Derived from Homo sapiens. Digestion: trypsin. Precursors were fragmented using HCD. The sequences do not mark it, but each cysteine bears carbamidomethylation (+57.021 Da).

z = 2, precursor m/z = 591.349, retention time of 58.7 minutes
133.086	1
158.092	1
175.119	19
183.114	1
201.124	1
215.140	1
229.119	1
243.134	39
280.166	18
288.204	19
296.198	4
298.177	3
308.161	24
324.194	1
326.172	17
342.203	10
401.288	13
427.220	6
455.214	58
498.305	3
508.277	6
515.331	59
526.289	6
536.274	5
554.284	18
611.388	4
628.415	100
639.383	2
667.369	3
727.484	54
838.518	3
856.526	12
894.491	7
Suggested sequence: [Gln->pyro-Glu]-QTLEVINLLR
ID confidence: near certain, 99%
Could also be: none found
Theoretical neutral mass: 1180.6816 Da | Cleavages seen: 7 of 9 | Protein: Kelch-like protein 20 (KLHL20, Q9Y2M5) | Residues: 53-62 | Species: Homo sapiens | Measured neutral mass: 1180.683 Da | Order not shown by the fragments: Q1-L3
Peak assignments: 175.119 is y1+; 288.204 is y2+; 401.288 is y3+; 515.331 is y4+; 628.415 is y5+; 727.484 is y6+; 856.526 is y7+; 326.172 is b3+; 455.214 is b4+; 554.284 is b5+; 667.369 is b6+; 894.491 is b8+; 158.092 is y1-NH3+; 498.305 is y4-NH3+; 611.388 is y5-NH3+; 838.518 is y7-H2O+; 308.161 is b3-H2O+; 536.274 is b5-H2O+; 298.177 is a3+; 427.220 is a4+; 526.289 is a5+; 201.124 is internal EV-CO; 215.140 is internal TL; 229.119 is internal EV; 243.134 is internal LE; 324.194 is internal LEV-H2O; 342.203 is internal LEV